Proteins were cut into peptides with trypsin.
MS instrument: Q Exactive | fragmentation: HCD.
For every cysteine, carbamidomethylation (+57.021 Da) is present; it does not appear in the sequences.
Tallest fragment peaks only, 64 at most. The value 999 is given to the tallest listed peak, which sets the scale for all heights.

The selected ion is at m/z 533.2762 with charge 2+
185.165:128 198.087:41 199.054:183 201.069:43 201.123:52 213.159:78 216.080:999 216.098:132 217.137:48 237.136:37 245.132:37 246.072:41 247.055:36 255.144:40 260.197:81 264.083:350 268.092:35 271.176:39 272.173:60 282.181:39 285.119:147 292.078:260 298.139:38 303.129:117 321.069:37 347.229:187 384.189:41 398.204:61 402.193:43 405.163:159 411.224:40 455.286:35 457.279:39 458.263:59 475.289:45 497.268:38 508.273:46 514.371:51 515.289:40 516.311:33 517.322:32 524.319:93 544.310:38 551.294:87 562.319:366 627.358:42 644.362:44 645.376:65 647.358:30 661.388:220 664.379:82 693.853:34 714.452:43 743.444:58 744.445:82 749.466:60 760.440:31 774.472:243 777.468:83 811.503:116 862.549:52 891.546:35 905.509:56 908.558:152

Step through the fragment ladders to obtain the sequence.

Precursor neutral mass is 1064.538 Da (m/z 533.2762, charge state 2+).

y ladder, starting at 19.018 for water plus a proton, read from the C-terminus:
y2 260.197: +241.179 = tentatively K + L/I, order unknown
y3 347.229: +87.032 = S
y4 475.289: +128.060 = Q
y5 562.319: +87.030 = S
y6 661.388: +99.069 = V
y7 774.472: +113.084 = L/I
y8 905.509: +131.037 = M
Delta (MH+ - last y): 160.04 = C(+57.02)

From the N-terminus, the b series, with one proton (1.007) as its origin:
b2 292.078: +291.071 = tentatively C(+57.02) + M, order unknown
b3 405.163: +113.085 = L/I

So far the sequence reads CMLVSQS[241.179 Da], with masses in place of the unread parts. Each L may be isoleucine.

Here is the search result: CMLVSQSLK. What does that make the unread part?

Gap 241.179 -> LK (241.179)
Calculated mass 1064.536 Da; observed 1064.538 Da.

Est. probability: 99%
Explained peaks: 562.319 y5; 264.083 a2; 292.078 b2; 774.472 y7; 661.388 y6; 347.229 y3; 405.163 b3; 285.119 internal SQS-H2O; 303.129 internal SQS; 260.197 y2; 458.263 y4-NH3; 905.509 y8; 475.289 y4; 644.362 y6-NH3; 457.279 y4-H2O; 544.310 y5-H2O
Looks chimeric with: RPPAELIIR (2+), giving 514.371 y4; 551.294 b5; 664.379 b6; 714.452 y6; 811.503 y7; 908.558 y8